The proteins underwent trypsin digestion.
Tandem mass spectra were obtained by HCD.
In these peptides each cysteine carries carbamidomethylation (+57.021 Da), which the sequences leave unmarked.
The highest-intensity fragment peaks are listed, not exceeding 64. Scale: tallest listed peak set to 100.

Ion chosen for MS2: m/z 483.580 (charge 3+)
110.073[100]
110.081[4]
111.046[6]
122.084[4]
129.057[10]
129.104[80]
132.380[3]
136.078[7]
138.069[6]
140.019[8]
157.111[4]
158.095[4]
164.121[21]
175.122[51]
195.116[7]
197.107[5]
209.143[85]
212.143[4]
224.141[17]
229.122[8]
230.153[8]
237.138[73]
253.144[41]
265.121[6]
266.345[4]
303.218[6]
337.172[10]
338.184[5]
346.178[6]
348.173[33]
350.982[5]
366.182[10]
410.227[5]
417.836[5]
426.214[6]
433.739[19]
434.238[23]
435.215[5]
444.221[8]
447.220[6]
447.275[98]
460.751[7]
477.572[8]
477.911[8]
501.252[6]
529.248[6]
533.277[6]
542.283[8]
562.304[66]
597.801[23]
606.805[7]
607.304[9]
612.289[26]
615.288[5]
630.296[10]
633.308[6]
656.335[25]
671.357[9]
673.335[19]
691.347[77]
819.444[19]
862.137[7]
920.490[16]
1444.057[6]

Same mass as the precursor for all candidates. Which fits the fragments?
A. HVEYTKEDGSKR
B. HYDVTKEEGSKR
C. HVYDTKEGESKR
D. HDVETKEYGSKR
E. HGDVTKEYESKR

Which one? A, HVEYTKEDGSKR. Matched b and y ion counts: 19 for A, 5 for B, 5 for C, 6 for D and 3 for E.

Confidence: almost certain, 99%
What each peak is: imm. H (110.073), imm. Y (136.078), y1-H2O (157.111), y1-NH3 (158.095), y1 (175.122), a2 (209.143), internal TK-H2O (212.143), y4^2 (224.141), internal VE (229.122), internal TK (230.153), b2 (237.138), internal YT (265.121), y2 (303.218), y6-H2O^2 (337.172), a3 (338.184), y6^2 (346.178), b3-H2O (348.173), b3 (366.182), y7^2 (410.227), b7-H2O^2 (435.215), b7^2 (444.221), y4 (447.275), y8^2 (460.751), prec-NH3^3 (477.911), a4 (501.252), b4 (529.248), y9-H2O^2 (533.277), y9^2 (542.283), y5 (562.304), y10-H2O^2 (597.801), y10^2 (606.805), y10^2 isotope (607.304), b5-H2O (612.289), b5 (630.296), y11^2 (656.335), y6-H2O (673.335), y6 (691.347), y7 (819.444), y8 (920.490)